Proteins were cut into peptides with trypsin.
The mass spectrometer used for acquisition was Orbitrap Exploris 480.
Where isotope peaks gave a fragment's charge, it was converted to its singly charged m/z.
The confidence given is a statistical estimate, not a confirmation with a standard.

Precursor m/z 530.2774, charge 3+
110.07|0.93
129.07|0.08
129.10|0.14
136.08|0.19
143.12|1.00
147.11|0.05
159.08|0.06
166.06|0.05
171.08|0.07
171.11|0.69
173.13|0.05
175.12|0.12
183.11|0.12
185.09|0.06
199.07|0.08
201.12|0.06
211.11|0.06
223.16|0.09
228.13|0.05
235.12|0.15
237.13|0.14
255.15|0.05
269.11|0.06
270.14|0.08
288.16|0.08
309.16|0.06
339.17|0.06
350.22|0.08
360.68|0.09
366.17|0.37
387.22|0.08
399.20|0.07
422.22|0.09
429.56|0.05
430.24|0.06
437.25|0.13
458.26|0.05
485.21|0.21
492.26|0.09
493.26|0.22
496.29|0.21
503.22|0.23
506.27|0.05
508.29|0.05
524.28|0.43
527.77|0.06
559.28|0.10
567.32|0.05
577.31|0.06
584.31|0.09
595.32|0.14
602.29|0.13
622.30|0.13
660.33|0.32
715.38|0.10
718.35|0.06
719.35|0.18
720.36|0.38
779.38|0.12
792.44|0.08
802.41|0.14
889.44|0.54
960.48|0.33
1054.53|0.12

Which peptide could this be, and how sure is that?
1. AGGVHISGLHTESAPR (confident)

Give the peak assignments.
  110.07 imm. H
  129.07 b2
  175.12 y1
  255.15 y2-NH3
  350.22 int(VHI)
  399.20 y7²⁺
  422.22 b5
  430.24 y4
  437.25 int(VHIS)
  524.28 p-H2O³⁺
  527.77 y10²⁺
  559.28 y5
  584.31 y11²⁺
  660.33 y6
  779.38 y7-H2O
  792.44 b9
  1054.53 y10

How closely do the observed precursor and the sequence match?
The calculated m/z equals 530.2779; accordingly, the error equals -0.9 ppm.

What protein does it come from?
Fatty acid synthase (FASN, P49327), residues 1089 to 1104.